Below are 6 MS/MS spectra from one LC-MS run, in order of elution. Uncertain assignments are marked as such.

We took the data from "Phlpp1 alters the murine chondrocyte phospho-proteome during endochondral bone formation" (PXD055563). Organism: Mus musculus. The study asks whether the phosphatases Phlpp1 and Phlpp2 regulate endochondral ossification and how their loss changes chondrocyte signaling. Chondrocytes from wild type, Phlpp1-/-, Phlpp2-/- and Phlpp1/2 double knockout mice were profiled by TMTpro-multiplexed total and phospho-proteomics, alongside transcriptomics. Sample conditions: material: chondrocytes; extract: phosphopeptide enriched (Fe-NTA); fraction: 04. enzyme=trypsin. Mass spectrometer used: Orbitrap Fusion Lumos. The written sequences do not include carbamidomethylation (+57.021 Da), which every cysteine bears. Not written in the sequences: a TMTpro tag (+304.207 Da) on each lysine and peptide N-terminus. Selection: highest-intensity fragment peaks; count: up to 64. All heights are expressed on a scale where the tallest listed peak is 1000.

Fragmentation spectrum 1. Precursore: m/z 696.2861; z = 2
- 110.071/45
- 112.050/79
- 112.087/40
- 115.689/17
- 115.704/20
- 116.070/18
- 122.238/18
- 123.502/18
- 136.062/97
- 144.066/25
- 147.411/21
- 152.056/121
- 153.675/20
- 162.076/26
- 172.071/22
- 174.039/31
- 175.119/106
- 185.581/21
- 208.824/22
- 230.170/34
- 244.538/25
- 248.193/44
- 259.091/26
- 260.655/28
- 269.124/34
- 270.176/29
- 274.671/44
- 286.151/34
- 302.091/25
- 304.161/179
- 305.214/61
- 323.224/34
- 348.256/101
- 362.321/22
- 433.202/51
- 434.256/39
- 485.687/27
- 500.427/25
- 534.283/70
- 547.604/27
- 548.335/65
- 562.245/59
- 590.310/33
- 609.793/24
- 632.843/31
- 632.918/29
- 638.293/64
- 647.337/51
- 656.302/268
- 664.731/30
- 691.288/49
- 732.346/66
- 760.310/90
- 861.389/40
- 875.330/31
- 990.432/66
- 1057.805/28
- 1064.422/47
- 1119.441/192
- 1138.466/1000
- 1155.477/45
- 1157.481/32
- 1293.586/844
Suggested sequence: NDS(+79.97)EEEER, 0.99
Chemical formula: C45[13C]7H84N13[15N]2O27P | Bond coverage: 6 of 7 | Source protein: PAX3- and PAX7-binding protein 1 (Paxbp1, P58501) | Observed mass: 1390.558 Da
Peaks accounted for: immonium R-17 (112.09); y1 (175.12); y2-18 (286.15); y2 (304.16); tag ion (305.21); y3 (433.20); b2 (534.28); y4 (562.25); y5 (691.29); b4-98 (732.35); y6-98 (760.31); b5-98 (861.39); y7-98 (875.33); b6-98 (990.43)

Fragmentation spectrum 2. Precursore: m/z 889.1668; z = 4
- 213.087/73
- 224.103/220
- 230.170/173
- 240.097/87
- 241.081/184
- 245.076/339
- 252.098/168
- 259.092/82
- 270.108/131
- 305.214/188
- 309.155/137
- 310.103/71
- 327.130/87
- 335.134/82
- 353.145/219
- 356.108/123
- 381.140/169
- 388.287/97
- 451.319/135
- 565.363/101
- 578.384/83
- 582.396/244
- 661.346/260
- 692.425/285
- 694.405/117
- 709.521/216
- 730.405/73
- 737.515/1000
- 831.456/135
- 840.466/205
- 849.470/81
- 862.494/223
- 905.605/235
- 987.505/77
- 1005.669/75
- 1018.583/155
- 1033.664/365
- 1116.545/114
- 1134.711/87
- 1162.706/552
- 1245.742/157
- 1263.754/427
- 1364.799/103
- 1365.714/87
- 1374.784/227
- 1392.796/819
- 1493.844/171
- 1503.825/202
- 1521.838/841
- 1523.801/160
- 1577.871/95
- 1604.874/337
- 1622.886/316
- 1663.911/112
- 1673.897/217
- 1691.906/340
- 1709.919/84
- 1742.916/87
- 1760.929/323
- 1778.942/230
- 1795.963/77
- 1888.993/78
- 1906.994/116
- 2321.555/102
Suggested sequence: M(+15.99)QVDQEEPHTEEQQQQPQT(+79.97)PAENK, 0.50 / M(+15.99)QVDQEEPHT(+79.97)EEQQQQPQTPAENK, 0.05 / something unlisted, 0.45
Observed mass: 3552.638 Da
Peaks accounted for for the leading candidate: tag ion (305.21); y1 (451.32); y2 (565.36); y3 (694.41); b4-64 (730.41); y5 (862.49); b6-64 (987.51); b7-64 (1116.55)

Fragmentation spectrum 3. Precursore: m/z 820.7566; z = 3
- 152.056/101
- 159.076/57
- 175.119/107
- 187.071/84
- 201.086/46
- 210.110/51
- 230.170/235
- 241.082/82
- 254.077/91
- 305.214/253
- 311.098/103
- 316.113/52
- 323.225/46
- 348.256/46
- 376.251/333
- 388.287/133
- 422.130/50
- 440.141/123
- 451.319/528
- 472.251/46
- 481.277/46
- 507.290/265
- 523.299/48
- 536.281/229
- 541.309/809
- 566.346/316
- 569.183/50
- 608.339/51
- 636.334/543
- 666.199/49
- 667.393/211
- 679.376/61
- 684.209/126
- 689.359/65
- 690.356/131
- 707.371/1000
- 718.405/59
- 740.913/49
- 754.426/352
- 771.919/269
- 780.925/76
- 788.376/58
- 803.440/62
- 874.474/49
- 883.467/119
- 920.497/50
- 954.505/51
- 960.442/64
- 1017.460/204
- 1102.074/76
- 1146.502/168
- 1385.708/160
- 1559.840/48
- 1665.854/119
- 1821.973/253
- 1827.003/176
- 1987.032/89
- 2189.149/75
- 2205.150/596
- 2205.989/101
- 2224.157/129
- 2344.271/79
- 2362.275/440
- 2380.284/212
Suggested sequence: ACPGLAGSASGSKS(+79.97)PPATR, 0.70 / ACPGLAGS(+79.97)ASGSKSPPATR, 0.10 / something unlisted, 0.20
Observed mass: 2459.248 Da
Peaks accounted for for the leading candidate: y1 (175.12); tag ion (305.21); a1 (348.26); b1 (376.25); y5-18 (523.30); b2 (536.28); y5 (541.31); b4 (690.36); b5 (803.44); b6 (874.47); y14-98 (1559.84); b14-98 (1821.97); y17-98 (1827.00); y18-98 (1987.03)

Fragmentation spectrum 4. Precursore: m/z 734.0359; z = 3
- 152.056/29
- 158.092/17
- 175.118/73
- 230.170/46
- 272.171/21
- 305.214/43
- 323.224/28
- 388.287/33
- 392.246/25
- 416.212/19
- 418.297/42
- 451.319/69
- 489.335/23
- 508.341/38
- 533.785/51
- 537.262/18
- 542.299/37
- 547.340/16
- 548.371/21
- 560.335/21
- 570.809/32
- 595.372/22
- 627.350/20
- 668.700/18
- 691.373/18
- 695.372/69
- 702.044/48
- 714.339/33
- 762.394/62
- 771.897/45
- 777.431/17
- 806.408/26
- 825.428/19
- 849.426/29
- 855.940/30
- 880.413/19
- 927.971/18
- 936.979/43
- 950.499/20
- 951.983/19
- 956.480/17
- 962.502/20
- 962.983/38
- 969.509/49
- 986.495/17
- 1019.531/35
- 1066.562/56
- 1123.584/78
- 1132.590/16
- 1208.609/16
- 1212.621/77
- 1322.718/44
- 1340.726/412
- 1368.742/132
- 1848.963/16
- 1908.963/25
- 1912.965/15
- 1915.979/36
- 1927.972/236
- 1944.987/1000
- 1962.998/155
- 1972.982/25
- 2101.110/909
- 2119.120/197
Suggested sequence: SVS(+79.97)SDSLGPPRPVSTSSR, 0.95
Chemical formula: C82[13C]7H152N25[15N]2O35P | Bond coverage: 8 of 17 | Source protein: Calmodulin-regulated spectrin-associated protein 3 (Camsap3, Q80VC9) | Observed mass: 2199.086 Da
Peaks accounted for: y1-17 (158.09); y1 (175.12); tag ion (305.21); b1 (392.25); y10-17^2 (533.79); y5 (537.26); y10^2 (542.30); b3-98 (560.34); y11^2 (570.81); y12^2 (627.35); b5-98 (762.39); y15^2 (771.90); y16-98^2 (806.41); b6-98 (849.43); y17-98^2 (855.94); b7-98 (962.50); y9-17 (969.51); b8-98 (1019.53); y10-17 (1066.56); y11-17 (1123.58); y13-18 (1322.72); y13 (1340.73)

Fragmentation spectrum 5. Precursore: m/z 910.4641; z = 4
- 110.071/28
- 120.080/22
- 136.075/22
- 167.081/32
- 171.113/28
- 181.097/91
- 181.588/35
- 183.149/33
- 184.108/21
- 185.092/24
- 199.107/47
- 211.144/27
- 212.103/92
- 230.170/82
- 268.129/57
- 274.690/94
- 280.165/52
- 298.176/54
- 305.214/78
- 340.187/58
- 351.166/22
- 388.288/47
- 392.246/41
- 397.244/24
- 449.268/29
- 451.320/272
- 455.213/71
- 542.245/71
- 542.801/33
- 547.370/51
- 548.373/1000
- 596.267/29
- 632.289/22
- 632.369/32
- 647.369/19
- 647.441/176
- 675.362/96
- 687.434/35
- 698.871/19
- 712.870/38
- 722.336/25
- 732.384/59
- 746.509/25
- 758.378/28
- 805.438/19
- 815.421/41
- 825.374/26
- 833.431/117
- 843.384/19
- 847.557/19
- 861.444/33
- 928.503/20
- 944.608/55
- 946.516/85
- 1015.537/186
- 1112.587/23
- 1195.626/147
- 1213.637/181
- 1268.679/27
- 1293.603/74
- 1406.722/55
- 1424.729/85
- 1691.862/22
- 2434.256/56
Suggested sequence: SGPEGTLS(+79.97)PTPNPSTTTGSPLEDSPTVVPK, 0.95
Chemical formula: C142[13C]14H255N34[15N]4O58P | Bond coverage: 12 of 29 | Source protein: Histone-lysine N-methyltransferase 2B (Kmt2b, O08550) | Observed mass: 3637.827 Da
Peaks accounted for: int. PS-18 (167.08); int. PT-28 (171.11); int. PT-18 (181.10); int. PL-28 (183.15); int. PN-28 (184.11); int. PS (185.09); int. PT (199.11); int. PL (211.14); int. PN (212.10); y2^2 (274.69); int. SPL-18 (280.17); int. SPL (298.18); tag ion (305.21); int. PLE (340.19); b1 (392.25); int. PTVV (397.24); b2 (449.27); y1 (451.32); int. PLED (455.21); int. PLEDS (542.25); y2 (548.37); a4 (647.37); y3 (647.44); b4 (675.36); b5 (732.38); y4 (746.51); a6 (805.44); b6-18 (815.42); b6 (833.43); y5 (847.56); b7-18 (928.50); y6 (944.61); b7 (946.52); b8-98 (1015.54); b9-98 (1112.59); b10-98 (1213.64); b10-18 (1293.60); b12-98 (1424.73)

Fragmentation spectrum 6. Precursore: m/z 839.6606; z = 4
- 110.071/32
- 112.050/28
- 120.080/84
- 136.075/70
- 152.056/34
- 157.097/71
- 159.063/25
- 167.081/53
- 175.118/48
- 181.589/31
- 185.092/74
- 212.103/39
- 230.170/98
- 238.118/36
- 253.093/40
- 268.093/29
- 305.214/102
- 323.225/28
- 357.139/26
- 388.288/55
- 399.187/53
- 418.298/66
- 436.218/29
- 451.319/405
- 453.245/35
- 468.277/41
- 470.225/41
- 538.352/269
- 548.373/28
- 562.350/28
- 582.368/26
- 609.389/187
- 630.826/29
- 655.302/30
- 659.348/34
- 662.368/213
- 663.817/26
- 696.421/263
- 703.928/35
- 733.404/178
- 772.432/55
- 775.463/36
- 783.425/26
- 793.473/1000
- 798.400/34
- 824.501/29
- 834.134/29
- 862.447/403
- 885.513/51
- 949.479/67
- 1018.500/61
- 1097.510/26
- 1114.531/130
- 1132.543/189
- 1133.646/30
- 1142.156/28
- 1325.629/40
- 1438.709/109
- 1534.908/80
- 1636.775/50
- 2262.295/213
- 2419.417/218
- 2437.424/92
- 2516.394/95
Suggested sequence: LEDAESS(+79.97)NPNLQS(+79.97)LLSTDALPSASK, 0.35 / LEDAESS(+79.97)NPNLQSLLS(+79.97)TDALPSASK, 0.30 / LEDAESS(+79.97)NPNLQSLLST(+79.97)DALPSASK, 0.15 / LEDAESSNPNLQS(+79.97)LLS(+79.97)TDALPSASK, 0.05
Source protein: Histone chaperone ASF1A (Asf1a, Q9CQE6) | Observed mass: 3354.613 Da
Peaks accounted for for the leading candidate: int. PS-28 (157.10); int. PS-18 (167.08); int. PS (185.09); int. NP (212.10); tag ion (305.21); b1 (418.30); y1 (451.32); int. PNLQ (453.25); y2 (538.35); y3 (609.39); b3 (662.37); y4 (696.42); b4 (733.40); y5-18 (775.46); y5 (793.47); b5 (862.45); b6 (949.48); b7-98 (1018.50); b8-98 (1132.54)